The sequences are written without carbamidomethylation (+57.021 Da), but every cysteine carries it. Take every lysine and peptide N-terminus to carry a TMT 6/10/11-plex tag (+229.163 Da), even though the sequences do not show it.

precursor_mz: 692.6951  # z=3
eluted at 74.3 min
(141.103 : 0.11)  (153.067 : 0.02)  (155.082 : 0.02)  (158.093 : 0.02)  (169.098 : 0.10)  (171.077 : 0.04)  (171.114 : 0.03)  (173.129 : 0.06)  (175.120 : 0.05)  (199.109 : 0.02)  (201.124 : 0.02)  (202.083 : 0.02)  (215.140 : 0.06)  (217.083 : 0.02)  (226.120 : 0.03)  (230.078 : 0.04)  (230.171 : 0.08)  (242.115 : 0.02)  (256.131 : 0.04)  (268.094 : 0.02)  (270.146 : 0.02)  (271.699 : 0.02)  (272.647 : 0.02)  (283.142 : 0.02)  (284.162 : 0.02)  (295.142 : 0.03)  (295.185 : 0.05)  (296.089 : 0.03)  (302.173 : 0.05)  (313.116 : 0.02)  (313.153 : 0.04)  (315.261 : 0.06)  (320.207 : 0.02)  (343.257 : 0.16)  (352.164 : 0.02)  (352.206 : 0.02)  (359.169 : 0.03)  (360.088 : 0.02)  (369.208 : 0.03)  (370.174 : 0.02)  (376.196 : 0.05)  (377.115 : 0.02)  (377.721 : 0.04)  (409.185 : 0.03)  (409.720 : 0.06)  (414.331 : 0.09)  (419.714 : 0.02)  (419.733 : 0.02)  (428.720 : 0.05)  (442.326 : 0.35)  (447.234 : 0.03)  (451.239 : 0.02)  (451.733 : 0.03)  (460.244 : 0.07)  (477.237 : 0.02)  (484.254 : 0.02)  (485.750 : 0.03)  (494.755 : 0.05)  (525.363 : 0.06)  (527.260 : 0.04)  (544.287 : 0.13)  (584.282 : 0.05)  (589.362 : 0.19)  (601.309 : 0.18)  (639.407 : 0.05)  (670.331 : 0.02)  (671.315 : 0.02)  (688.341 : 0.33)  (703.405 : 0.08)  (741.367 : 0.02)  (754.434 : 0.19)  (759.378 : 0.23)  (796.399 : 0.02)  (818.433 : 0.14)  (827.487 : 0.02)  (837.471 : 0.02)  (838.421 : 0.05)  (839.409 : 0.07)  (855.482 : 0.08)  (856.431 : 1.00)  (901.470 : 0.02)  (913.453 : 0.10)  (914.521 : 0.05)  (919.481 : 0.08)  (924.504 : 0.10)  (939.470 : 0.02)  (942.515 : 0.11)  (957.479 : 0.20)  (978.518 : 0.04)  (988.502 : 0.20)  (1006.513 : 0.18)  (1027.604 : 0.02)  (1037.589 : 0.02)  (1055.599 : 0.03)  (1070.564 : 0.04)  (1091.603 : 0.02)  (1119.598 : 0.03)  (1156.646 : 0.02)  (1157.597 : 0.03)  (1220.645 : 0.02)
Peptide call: LVM[+15.9949]NDTSITPASGPAGGSR
Reliability: confident, 99%
Mods: oxidation on M3; Molecular formula: C83[13C]4H147N24[15N]O31S; Error: +5.5 ppm; Share of listed intensity explained: 85%; Species: Desulfitobacterium hafniense; Measured neutral mass: 2075.063 Da; Order taken from the database: G16-S18
Annotated peaks: 141.103 internal PA-CO, 155.082 internal GP, 158.093 y_1-NH3, 169.098 internal PA, 171.114 internal TP-CO, 173.129 internal SI-CO, 175.120 y_1, 199.109 internal TP, 201.124 internal SI, 202.083 internal GGS, 215.140 internal IT, 217.083 internal DT, 226.120 internal GPA, 230.078 internal ND, 230.171 intact tag, 242.115 internal SGP, 256.131 internal PAS, 270.146 internal TPA, 272.647 y_6^2+, 283.142 internal GPAG, 284.162 internal TSI-H2O, 302.173 internal TSI, 313.153 internal PASG, 315.261 a_1, 343.257 b_1, 359.169 y_4-NH3, 370.174 internal PAGGS, 376.196 y_4, 377.115 internal M[+15.9949]ND, 414.331 a_2, 419.714 y_10-H2O^2+, 428.720 y_10^2+, 442.326 b_2, 447.234 y_5, 525.363 b_3-CH4SO, 527.260 y_6-NH3, 544.287 y_6, 584.282 y_7-NH3, 589.362 b_3, 601.309 y_7, 639.407 b_4-CH4SO, 670.331 y_8-H2O, 671.315 y_8-NH3, 688.341 y_8, 703.405 b_4, 741.367 y_9-H2O, 754.434 b_5-CH4SO, 759.378 y_9, 818.433 b_5, 838.421 y_10-H2O, 839.409 y_10-NH3, 855.482 b_6-CH4SO, 856.431 y_10, 901.470 b_6-H2O, 919.481 b_6, 939.470 y_11-H2O, 942.515 b_7-CH4SO, 957.479 y_11, 978.518 a_7, 988.502 b_7-H2O, 1006.513 b_7, 1055.599 b_8-CH4SO, 1070.564 y_12, 1091.603 a_8, 1119.598 b_8, 1156.646 b_9-CH4SO, 1157.597 y_13, 1220.645 b_9

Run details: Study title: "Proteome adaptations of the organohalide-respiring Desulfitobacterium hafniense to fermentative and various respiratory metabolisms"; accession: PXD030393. The sample was sourced from Desulfitobacterium hafniense DCB-2. Sample details: strain: DCB-2; material: cells; extract: OFF-Gel peptide fraction; fraction: 04. The digesting enzyme was trypsin. Peptides were fragmented with HCD and the spectra were recorded on Orbitrap Fusion Lumos.